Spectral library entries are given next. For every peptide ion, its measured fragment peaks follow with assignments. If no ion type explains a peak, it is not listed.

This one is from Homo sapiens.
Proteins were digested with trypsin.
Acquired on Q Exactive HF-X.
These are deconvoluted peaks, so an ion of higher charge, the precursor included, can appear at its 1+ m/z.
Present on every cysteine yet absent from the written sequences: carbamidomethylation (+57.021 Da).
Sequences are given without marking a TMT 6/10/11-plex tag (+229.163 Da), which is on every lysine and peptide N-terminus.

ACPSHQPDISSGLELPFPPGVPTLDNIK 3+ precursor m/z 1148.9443
110.071 2 imm H
155.082 3 internal-PG
213.087 4 internal-PD
217.134 6 internal-PF-CO
230.170 8 cleaved tag
245.129 5 internal-PF
252.134 5 internal-PPG
254.150 3 internal-PGV
301.207 3 b1
326.171 4 internal-PDI
351.203 21 y4-NH3²⁺
376.276 12 y1
391.695 2 b5²⁺
413.203 2 internal-PDIS
461.238 8 b2
489.360 4 y2
557.257 3 internal-PDISSG
595.325 3 internal-PFPPGV
603.403 19 y3
645.323 5 b4
718.430 7 y4
754.388 6 a5
764.372 3 b5-H2O
781.378 2 b13-H2O²⁺
782.382 21 b5
831.514 4 y5
882.446 11 a6
910.440 61 b6
932.562 2 y6
1012.591 2 y7-NH3
1029.615 65 y7
1105.498 2 b8-NH3
1122.520 30 b8
1185.705 8 y9
1207.609 8 a9
1235.604 22 b9
1282.756 23 y10
1304.625 8 b10-H2O
1322.636 6 b10
1361.792 3 y11-H2O
1379.810 100 y11
1391.656 5 b11-H2O
1409.668 4 b11
1448.678 20 b12-H2O
1466.689 24 b12
1551.779 9 a13
1579.774 24 b13
1623.930 8 y13
1680.822 5 a14
1690.805 6 b14-H2O
1708.817 51 b14
1793.903 3 a15
1803.890 2 b15-H2O
1821.893 26 b15
Probability: 99%

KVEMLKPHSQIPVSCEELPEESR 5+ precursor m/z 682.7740
102.055 11 imm E
110.071 7 imm H
133.043 7 imm C(cam)
175.119 6 y1
230.170 15 cleaved tag
262.151 9 y2
520.235 5 y4
580.028 4 b9³⁺
617.288 70 y5
730.371 10 y6
859.411 6 y7
1416.920 16 b6
1651.027 8 b8
1838.130 13 a10
1848.111 12 b10-H2O
1866.121 76 b10
1951.210 32 a11
1979.207 100 b11
2076.256 8 b12
2175.327 15 b13
2244.346 6 b14-H2O
Probability: 99%

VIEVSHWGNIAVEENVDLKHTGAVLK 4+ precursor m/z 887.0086
110.071 15 imm H
159.092 7 imm W
230.170 14 cleaved tag
301.244 2 a1
329.238 3 b1
358.151 2 internal-WGN
376.276 7 y1
489.361 4 y2
571.366 6 b3
670.434 5 b4
716.487 4 y5
739.456 4 b5-H2O
757.466 17 b5
817.536 3 y6
866.532 7 a6
876.515 7 b6-H2O
894.525 14 b6
954.595 4 y7
1052.608 2 a7
1080.605 5 b7
1137.626 11 b8
1223.673 6 a9
1251.668 26 b9
1336.757 8 a10
1364.752 11 b10
1418.765 1 b11-NH3
1424.937 12 y9
1435.790 10 b11
1534.860 3 b12
1539.966 4 y10
1639.039 1 y11
1663.904 2 b13
1753.073 3 y12
1882.117 5 y13
1993.154 1 y14-H2O
2011.158 8 y14
2110.231 7 y15
2163.253 2 y16-H2O
2181.263 14 y16
2465.415 5 y19
3545.024 100 prec
Probability: 99%

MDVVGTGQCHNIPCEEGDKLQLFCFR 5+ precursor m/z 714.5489
102.055 26 imm E
110.071 59 imm H
120.081 42 imm F
133.043 14 imm C(cam)
175.119 34 y1
230.096 13 internal-PC-CO
230.170 80 cleaved tag
258.091 13 internal-PC
387.133 13 internal-PCE
476.238 83 b2
575.307 88 b3
629.287 16 y4
674.375 25 b4
731.396 25 b5
742.371 21 y5
870.431 16 y6
1314.616 20 b10
1340.771 40 y8
1400.670 13 a11
1410.648 31 b11-H2O
1428.662 73 b11
1455.798 13 y9
1512.823 60 y10
1523.732 21 b12-H2O
1541.742 42 b12
1641.866 47 y11
1770.909 39 y12
1930.933 31 y13
2027.992 100 y14
Probability: 99%